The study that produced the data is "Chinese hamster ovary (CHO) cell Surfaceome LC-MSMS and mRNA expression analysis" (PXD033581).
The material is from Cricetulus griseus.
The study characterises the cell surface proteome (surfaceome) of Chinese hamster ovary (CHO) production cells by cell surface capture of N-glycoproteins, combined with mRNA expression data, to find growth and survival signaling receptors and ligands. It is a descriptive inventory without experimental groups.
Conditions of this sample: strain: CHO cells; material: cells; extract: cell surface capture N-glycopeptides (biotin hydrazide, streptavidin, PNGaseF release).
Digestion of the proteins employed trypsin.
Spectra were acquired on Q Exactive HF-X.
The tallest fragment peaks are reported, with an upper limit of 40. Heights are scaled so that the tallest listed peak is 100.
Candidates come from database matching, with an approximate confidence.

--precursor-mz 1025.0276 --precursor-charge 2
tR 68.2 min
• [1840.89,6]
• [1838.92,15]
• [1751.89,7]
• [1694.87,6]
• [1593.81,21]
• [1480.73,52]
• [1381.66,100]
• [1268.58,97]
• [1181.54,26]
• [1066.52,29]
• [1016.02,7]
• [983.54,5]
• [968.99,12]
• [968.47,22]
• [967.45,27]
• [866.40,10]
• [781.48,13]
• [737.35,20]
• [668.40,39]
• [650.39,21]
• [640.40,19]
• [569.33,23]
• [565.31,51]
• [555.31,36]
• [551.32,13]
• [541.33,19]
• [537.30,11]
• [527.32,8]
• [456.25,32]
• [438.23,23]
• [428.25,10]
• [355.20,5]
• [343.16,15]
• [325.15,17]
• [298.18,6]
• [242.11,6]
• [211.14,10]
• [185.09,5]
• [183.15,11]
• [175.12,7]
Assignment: LPSGTLVISN[+0.9840]VTEGDGGLYR
Match confidence: secure
Precursor mass error: -1.0 ppm
Residues whose order the peaks leave open: L1-P2, G14-D15, G16-Y19
Identified fragments: 1381.66 -> y13 | 1268.58 -> y12 | 1480.73 -> y14 | 565.31 -> y5 | 668.40 -> b7 | 555.31 -> int PSGTLV | 456.25 -> b5 | 1066.52 -> y10 | 967.45 -> y9 | 1181.54 -> y11 | 438.23 -> b5-H2O | 569.33 -> b6 | 1593.81 -> y15 | 650.39 -> b7-H2O | 737.35 -> y7 | 640.40 -> a7 | 541.33 -> a6 | 1838.92 -> y18 | 343.16 -> int PSGT | 551.32 -> b6-H2O | 781.48 -> b8 | 183.15 -> a2 | 866.40 -> y8 | 428.25 -> a5 | 211.14 -> b2 | 175.12 -> y1 | 1016.02 -> prec-H2O++ | 1751.89 -> y17 | 242.11 -> int PSG | 298.18 -> b3 | 1694.87 -> y16 | 983.54 -> b10 | 185.09 -> int PS | 355.20 -> b4